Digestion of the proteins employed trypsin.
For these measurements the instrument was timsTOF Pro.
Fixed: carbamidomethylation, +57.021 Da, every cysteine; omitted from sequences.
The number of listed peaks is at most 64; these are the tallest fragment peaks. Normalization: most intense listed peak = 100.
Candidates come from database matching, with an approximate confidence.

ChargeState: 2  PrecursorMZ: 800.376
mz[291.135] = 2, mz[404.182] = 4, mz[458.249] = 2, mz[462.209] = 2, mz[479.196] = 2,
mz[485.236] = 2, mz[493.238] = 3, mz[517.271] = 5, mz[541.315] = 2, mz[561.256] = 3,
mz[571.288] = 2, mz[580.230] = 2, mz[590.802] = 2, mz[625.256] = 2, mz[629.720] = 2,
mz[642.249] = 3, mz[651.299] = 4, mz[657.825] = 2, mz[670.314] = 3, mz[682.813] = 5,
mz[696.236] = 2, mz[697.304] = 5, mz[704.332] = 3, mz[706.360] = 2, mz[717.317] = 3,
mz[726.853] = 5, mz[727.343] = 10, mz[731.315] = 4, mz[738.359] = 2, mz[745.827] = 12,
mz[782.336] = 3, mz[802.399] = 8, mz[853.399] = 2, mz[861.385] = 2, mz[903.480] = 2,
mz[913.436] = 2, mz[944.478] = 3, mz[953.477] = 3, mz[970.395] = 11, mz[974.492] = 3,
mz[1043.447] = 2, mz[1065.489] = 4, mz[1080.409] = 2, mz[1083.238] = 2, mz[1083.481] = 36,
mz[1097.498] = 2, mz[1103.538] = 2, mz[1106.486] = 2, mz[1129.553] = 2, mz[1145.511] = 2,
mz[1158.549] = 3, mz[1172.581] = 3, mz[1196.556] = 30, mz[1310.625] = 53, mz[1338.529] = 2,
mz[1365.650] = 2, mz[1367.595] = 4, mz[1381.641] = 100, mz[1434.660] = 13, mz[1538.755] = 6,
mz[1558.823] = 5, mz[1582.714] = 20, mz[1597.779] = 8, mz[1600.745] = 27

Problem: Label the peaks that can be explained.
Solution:
m/z 1381.64: b13
m/z 1310.63: b12
m/z 1083.48: b10
m/z 1196.56: b11
m/z 1434.66: b14-H2O
m/z 970.40: b9
m/z 802.40: y8
m/z 682.81: b13-NH3++
m/z 726.85: b14++
m/z 517.27: y5
m/z 697.30: b6
m/z 1065.49: b10-H2O
m/z 404.18: y4
m/z 974.49: y10
m/z 479.20: b4
m/z 1103.54: y11-H2O

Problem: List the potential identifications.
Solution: DHPEFATDGLLNAAE - very high, 99%

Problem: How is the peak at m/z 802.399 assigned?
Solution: The m/z 802.399 peak is y8, meaning the last 8 residues (DGLLNAAE), charge 1+.